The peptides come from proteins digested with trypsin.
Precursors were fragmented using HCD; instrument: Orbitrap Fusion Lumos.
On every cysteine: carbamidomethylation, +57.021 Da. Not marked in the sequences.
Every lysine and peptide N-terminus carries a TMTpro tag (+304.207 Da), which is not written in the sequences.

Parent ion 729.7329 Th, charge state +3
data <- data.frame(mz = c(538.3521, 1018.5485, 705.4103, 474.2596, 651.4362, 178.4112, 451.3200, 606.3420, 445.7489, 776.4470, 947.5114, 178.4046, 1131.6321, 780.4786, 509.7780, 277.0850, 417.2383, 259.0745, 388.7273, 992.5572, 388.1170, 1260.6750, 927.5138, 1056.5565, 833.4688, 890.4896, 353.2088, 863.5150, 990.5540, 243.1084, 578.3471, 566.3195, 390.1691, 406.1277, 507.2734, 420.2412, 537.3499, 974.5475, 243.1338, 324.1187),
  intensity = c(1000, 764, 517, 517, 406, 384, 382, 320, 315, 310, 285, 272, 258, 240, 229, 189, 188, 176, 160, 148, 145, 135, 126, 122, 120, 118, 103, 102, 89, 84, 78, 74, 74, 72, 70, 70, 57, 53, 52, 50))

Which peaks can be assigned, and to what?
y2 (538.3521), b9 (1018.5485), b4 (705.4103), y3 (651.4362), y1 (451.3200), b3 (606.3420), b5 (776.4470), b8 (947.5114), b10 (1131.6321), y4 (780.4786), int. EM(ox) (277.0850), int. EM(ox)-H2O (259.0745), y6-CH4SO (992.5572), int. EM(ox)E-H2O (388.1170), b11 (1260.6750), y5 (927.5138), y6 (1056.5565), b6 (833.4688), b7 (890.4896), y5-CH4SO (863.5150), a9 (990.5540), int. AGGG (243.1084), a3 (578.3471), int. IEM(ox) (390.1691), int. EM(ox)E (406.1277), b2 (507.2734), b1 (420.2412), int. IE (243.1338)

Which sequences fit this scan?
* DSVVAGGGAIEM(ox)ELSK | 99%

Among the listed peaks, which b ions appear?
b1, b2, b3, b4, b5, b6, b7, b8, b9, b10 and b11.

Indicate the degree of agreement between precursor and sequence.
Calculated m/z 729.7323 implies an error of +0.9 ppm.

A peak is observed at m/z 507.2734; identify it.
That peak, m/z 507.2734, is b2: the first 2 residues (DS), charge 1+.